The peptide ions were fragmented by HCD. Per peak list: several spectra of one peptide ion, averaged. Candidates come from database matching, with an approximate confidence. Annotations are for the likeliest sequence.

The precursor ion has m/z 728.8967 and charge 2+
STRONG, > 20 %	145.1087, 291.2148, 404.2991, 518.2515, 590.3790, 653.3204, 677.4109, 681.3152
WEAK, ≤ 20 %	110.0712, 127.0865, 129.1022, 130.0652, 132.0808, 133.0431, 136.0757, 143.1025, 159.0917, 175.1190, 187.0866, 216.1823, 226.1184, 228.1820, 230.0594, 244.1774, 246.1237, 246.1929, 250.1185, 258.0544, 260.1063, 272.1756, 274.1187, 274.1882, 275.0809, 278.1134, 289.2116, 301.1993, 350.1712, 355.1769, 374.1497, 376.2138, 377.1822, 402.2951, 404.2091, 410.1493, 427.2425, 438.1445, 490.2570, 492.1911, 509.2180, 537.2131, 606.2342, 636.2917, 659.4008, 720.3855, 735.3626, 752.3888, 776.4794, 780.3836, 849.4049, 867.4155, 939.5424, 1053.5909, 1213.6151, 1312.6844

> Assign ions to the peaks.
y1 +K[+144.1021] = 291.2148, y2 +I = 404.2991, y3 +W = 590.3790, y4 +S = 677.4109, y5 +V = 776.4794, y6 +Y = 939.5424, y7 +N = 1053.5909, y8 +C[+57.0215] = 1213.6151, b1 +[+144.1021]-V = 244.1774, b2 +C[+57.0215] = 404.2091, b3 +N = 518.2515, b4 +Y = 681.3152, b5 +V = 780.3836, b6 +S = 867.4155, y1-NH3 = 274.1882, y4-H2O = 659.4008, b6-H2O = 849.4049, a1 = 216.1823, a2 = 376.2138, a3 = 490.2570, a4 = 653.3204, a5 = 752.3888, p-NH3++ = 720.3855, internal-SW-CO = 246.1237, internal-NY-CO = 250.1185, internal-SW = 274.1187, internal-C[+57.0215]N = 275.0809, internal-NY = 278.1134, internal-YVS = 350.1712, internal-NYV = 377.1822, internal-C[+57.0215]NY = 438.1445, internal-C[+57.0215]NYV = 537.2131, C(cam) immonium = 133.0431, Y immonium = 136.0757, W immonium = 159.0917, intact tag = 145.1087

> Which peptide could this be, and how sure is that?
[+144.1021]-VC[+57.0215]NYVSWIK[+144.1021] - near certain